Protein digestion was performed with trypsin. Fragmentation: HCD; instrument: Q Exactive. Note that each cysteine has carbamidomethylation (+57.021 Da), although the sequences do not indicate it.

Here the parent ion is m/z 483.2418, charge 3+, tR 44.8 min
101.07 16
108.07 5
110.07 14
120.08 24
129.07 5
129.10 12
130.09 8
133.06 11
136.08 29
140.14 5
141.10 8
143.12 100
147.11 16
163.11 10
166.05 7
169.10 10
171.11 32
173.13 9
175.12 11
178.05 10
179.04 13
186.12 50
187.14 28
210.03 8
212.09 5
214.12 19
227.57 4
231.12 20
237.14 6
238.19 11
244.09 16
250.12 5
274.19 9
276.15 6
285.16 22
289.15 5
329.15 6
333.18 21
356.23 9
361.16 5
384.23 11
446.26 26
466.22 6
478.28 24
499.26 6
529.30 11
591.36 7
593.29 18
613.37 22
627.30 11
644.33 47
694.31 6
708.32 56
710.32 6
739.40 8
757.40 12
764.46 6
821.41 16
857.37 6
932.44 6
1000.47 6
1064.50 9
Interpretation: GLNVDQLN(deam)M(ox)LGEK
How sure: 99%
Calculated monoisotopic mass: 1446.7024 Da; Precursor error: +0.8 ppm; Matched intensity: 50%; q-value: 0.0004; Source protein: Signal transducer and activator of transcription 1-alpha/beta (STAT1, P42224); Organism: Homo sapiens; Measured neutral mass: 1446.704 Da; Residues whose order the peaks leave open: G1-L2
Annotation: a(2) = 143.12, y(6) = 708.32, y(6)-CH4SO = 644.33, b(2) = 171.11, y(4) = 446.26, b(3) = 285.16, y(3) = 333.18, y(5) = 593.29, Imm-Q = 101.07, y(7) = 821.41, y(1) = 147.11, y(1)-H2O = 129.10, b(6) = 627.30, b(4) = 384.23, y(5)-CH4SO = 529.30, y(9) = 1064.50, a(4) = 356.23, y(1)-NH3 = 130.09, y(8)-H2O 2+ = 466.22, y(8)-NH3 = 932.44, y(2) = 276.15, b(5) = 499.26, int(NVD) = 329.15